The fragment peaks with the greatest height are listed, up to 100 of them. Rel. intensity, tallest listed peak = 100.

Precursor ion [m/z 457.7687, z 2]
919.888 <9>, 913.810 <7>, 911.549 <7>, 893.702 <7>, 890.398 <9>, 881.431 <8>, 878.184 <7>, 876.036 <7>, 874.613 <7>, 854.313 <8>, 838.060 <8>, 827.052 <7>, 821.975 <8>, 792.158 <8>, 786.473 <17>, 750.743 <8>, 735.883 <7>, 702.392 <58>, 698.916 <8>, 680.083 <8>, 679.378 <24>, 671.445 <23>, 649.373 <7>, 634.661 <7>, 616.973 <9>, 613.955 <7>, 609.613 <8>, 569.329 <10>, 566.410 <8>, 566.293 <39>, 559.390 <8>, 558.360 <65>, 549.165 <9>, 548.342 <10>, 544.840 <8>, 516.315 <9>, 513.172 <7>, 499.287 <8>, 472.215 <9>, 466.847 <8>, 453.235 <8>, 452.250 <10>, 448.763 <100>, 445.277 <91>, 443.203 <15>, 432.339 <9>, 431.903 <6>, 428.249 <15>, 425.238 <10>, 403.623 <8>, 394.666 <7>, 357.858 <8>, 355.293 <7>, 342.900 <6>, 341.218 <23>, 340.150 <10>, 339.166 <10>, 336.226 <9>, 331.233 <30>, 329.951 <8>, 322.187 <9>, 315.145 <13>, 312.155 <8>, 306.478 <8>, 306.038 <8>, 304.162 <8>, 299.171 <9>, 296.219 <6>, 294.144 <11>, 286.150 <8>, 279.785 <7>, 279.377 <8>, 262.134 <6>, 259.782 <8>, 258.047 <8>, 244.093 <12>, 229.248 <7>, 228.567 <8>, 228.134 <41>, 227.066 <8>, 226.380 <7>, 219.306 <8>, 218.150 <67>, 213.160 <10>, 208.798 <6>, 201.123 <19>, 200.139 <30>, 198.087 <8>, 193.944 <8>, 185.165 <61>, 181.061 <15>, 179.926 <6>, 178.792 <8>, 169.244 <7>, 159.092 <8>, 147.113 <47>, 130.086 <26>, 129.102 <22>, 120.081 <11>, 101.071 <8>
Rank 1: QDLLNIAK
Match confidence: 0.99
Chemical formula: C40H71N11O13 | Mass error: -0.5 ppm | Matched intensity: 52% | Cleavages seen: 7 of 7 | From protein: CCT-beta (CHLRE_09g416750v5, A0A2K3DG23)
Ions assigned:
y1	147.113
y2	218.150
y3	331.233
y4	445.277
y5	558.360
y6	671.445
y6^2	336.226
y7	786.473
b2	244.093
y1-H2O	129.102
y1-NH3	130.086
y2-H2O	200.139
y2-NH3	201.123
y4-NH3	428.249
b2-NH3	227.066
b3-H2O	339.166
b3-NH3	340.150
b4-H2O	452.250
b4-NH3	453.235
b5-H2O	566.293
b6-H2O	679.378
a1	101.071
prec-H2O^2	448.763
LN internal	228.134
NIA internal	299.171
LLN internal	341.218

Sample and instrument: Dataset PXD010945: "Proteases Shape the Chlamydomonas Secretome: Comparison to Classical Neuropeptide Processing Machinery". Species of origin: Chlamydomonas reinhardtii. Sample conditions: material: soluble secretome of mating gametes; extract: SDS-PAGE gel slice, tryptic digest. The protease used was trypsin. The spectra were recorded on Orbitrap Fusion.